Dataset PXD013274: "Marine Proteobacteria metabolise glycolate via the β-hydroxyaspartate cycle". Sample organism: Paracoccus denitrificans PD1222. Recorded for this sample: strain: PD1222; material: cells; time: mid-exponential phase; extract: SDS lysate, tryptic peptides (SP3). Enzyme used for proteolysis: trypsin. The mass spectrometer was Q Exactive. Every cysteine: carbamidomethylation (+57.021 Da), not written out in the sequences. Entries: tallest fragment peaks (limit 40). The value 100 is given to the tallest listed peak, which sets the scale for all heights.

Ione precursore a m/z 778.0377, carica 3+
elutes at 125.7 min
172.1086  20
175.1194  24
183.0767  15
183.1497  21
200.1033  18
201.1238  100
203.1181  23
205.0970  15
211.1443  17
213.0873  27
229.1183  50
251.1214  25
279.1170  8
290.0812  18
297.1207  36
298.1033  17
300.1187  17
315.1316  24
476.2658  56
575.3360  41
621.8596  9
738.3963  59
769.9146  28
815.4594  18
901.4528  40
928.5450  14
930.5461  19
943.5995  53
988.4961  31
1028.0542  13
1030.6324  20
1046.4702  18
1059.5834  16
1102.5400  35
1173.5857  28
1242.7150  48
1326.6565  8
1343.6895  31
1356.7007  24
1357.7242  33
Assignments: a(2) 201.1238, y(6) 738.3963, y(4) 476.2658, b(2) 229.1183, y(5) 575.3360, y(7) 901.4528, y(9) 1102.5400, y(8) 988.4961, y(12) 1343.6895, y(10) 1173.5857, y(1) 175.1194, internal CE 290.0812, b(10) 1046.4702, y(12)-NH3 1326.6565
Candidate: DIMGGICEIGIANSYYVGLMR, highly likely, 90%
Modifications: only the fixed ones; Calculated monoisotopic mass: 2331.1061 Da; Precursor mass error: -6.4 ppm; Protein's organism: Paracoccus denitrificans
Probable co-eluting peptide: QADPDSPFAILAALK/2 at m/z 778.92, with b(2) 200.1033, b(3) 315.1316, y(9) 943.5995, y(10) 1030.6324, y(12) 1242.7150